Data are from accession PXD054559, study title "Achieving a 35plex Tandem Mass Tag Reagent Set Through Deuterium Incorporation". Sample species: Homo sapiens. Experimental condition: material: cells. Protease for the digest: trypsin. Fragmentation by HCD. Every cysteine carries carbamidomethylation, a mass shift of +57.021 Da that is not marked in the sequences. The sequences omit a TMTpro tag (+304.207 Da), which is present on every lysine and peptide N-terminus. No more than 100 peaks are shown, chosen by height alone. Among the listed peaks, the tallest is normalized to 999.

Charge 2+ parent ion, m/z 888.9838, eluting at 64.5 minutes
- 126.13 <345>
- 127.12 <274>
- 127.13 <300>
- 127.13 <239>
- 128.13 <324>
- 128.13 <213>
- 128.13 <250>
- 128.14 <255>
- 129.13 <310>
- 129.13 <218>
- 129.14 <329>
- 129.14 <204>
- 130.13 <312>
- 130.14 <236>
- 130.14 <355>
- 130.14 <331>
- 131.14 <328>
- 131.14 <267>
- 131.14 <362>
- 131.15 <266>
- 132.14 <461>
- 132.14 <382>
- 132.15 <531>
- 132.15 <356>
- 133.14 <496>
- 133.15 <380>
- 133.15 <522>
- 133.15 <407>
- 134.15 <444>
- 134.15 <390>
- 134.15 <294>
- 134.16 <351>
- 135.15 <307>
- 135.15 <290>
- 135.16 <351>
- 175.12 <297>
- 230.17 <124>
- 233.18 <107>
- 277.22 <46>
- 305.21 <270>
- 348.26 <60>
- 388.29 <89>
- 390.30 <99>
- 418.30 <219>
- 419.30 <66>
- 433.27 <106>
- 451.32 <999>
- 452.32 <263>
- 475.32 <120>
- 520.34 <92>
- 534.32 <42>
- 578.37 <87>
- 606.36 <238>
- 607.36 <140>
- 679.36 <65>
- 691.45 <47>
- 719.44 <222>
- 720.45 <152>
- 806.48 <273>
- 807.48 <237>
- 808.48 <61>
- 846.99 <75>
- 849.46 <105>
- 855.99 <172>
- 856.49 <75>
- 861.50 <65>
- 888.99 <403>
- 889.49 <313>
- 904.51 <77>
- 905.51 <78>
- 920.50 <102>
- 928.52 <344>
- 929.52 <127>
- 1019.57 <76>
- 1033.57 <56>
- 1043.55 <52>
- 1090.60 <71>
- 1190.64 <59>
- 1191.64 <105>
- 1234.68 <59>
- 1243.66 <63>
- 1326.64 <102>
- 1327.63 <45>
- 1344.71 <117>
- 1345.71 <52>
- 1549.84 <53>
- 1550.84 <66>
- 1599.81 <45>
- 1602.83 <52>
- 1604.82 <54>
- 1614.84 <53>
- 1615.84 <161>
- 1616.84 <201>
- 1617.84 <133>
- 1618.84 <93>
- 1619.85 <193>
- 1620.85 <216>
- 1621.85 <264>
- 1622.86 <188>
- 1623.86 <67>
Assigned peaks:
y1+ 175.12
y9+ 928.52
y10+ 1043.55
y12+ 1243.66
y13+ 1344.71
b1+ 433.27
b2+ 534.32
b5+ 849.46
b6+ 920.50
b7+ 1019.57
b8+ 1090.60
precursor++ 888.99
cleaved tag 305.21
reporter 126.13
reporter 127.12
reporter 127.13
reporter 127.13
reporter 128.13
reporter 128.13
reporter 128.13
reporter 128.14
reporter 129.13
reporter 129.13
reporter 129.14
reporter 129.14
reporter 130.13
reporter 130.14
reporter 130.14
reporter 130.14
reporter 131.14
reporter 131.14
reporter 131.14
reporter 131.15
reporter 132.14
reporter 132.14
reporter 132.15
reporter 132.15
reporter 133.14
reporter 133.15
reporter 133.15
reporter 133.15
reporter 134.15
reporter 134.15
reporter 134.15
reporter 134.16
reporter 135.15
reporter 135.15
reporter 135.16
precursor++ 13C 889.49
y9+ 13C 929.52
y13+ 13C 1345.71
Assignment: QTSLDAVAQAVVDR
Confidence: probable
Also possible: n/a
Modifications: only the fixed ones; Share of listed intensity explained: 68%; Species: Homo sapiens; Neutral mass: 1775.953 Da